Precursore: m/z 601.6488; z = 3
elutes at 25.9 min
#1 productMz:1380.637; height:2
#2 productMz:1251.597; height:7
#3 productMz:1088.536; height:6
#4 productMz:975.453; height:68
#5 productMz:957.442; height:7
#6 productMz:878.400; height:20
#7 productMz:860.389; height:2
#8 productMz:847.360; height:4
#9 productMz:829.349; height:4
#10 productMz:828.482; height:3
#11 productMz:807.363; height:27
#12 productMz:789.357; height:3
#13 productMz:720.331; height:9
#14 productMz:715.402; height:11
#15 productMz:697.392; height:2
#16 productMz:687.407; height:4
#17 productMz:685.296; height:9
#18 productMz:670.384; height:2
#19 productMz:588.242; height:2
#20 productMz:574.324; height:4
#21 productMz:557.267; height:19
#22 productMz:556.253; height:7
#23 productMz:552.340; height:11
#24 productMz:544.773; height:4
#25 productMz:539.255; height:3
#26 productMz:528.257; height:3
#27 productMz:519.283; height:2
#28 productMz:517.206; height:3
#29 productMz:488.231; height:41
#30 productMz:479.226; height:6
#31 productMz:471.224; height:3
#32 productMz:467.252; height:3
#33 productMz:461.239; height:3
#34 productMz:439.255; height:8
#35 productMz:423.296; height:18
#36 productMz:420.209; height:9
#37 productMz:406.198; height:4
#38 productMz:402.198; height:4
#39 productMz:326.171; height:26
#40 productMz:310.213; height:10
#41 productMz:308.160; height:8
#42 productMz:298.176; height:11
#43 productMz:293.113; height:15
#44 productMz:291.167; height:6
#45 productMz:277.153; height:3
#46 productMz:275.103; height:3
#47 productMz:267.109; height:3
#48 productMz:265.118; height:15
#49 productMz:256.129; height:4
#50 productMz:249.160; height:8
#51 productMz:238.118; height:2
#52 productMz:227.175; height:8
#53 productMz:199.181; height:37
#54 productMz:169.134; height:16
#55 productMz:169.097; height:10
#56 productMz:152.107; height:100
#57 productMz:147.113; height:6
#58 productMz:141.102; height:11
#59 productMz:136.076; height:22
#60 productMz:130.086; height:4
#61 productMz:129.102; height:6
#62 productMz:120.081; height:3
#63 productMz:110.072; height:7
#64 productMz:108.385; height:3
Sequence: LLK[+68.0262]EYLPASYHEGSK, probability 99%
Mods: crotonylation on K3
Theoretical neutral mass: 1801.9251 Da
Protein: Bifunctional aldehyde-alcohol dehydrogenase AdhE (adhE, P0A9Q8)
Organism: Escherichia coli
Residues whose order the peaks leave open: G13-S14
Annotated peaks: 110.072: imm. H, 129.102: y1-H2O, 130.086: y1-NH3, 136.076: imm. Y, 141.102: internal PA-CO, 147.113: y1, 169.097: internal PA, 199.181: a2, 227.175: b2, 238.118: internal PAS-H2O, 249.160: internal YL-CO, 256.129: internal PAS, 265.118: internal EY-CO, 267.109: internal HE, 275.103: internal EY-H2O, 277.153: internal YL, 291.167: y3, 293.113: internal EY, 298.176: internal K[+68.0262]E-CO, 308.160: internal K[+68.0262]E-H2O, 310.213: internal LK[+68.0262], 326.171: internal K[+68.0262]E, 402.198: y4-H2O, 406.198: internal EYL, 420.209: y4, 423.296: b3, 439.255: internal LK[+68.0262]E, 479.226: y9-H2O++, 488.231: y9++, 517.206: internal SYHE, 539.255: y5-H2O, 544.773: y10++, 552.340: b4, 556.253: internal PASYH, 557.267: y5, 685.296: internal PASYHE, 687.407: a5, 697.392: b5-H2O, 715.402: b5, 720.331: y6, 789.357: y7-H2O, 807.363: y7, 828.482: b6, 860.389: y8-H2O, 878.400: y8, 957.442: y9-H2O, 975.453: y9, 1088.536: y10, 1251.597: y11, 1380.637: y12

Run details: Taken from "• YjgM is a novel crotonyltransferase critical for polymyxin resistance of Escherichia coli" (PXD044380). In terms of species, the sample is from Escherichia coli. Sample details: material: whole-cell protein; genotype: wild type; extract: crotonyl-lysine peptide enrichment. The protein sample was treated with trypsin for digestion. Spectra were acquired by HCD fragmentation; the instrument was Q Exactive.